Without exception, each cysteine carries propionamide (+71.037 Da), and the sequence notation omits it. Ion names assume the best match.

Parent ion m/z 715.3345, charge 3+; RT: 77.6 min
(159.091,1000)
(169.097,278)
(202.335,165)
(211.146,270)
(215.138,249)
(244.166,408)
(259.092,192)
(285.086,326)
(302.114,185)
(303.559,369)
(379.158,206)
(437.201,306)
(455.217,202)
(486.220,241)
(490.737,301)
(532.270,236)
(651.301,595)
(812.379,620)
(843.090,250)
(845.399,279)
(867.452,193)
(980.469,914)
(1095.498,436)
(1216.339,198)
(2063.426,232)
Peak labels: 244.17 = y2, 812.38 = y6, 980.47 = y8, 490.74 = y8²⁺, 1095.50 = y9, 259.09 = b2, 455.22 = b4-H2O, 845.40 = b7-H2O, 169.10 = internal PA, 215.14 = internal LT, 302.11 = internal WD, 379.16 = internal TYN, 159.09 = immonium W
Candidate: EELTYNIWDPAYEEFPK (good)
Modifications: none; Molecular formula: C101H138N20O32; Theoretical neutral mass: 2142.9786 Da; Cleavages seen: 5 of 16; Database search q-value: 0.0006; Protein match: Transporter (SLC6A19, G5E6L1); Stretches of unproven order: L3-W8, P10-A11, Y12-F15, P16-K17

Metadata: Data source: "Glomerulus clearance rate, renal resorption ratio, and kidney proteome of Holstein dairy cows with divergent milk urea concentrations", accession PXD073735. The biological material was derived from Bos taurus. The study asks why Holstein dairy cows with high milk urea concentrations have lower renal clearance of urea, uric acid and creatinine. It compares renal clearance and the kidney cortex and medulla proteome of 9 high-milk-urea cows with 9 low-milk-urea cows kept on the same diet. Experimental condition: strain: German Holstein; material: kidney cortex and medulla; medium: total mixed ration, 15% crude protein. Protein cleavage by trypsin. The spectra were recorded on Q Exactive HF.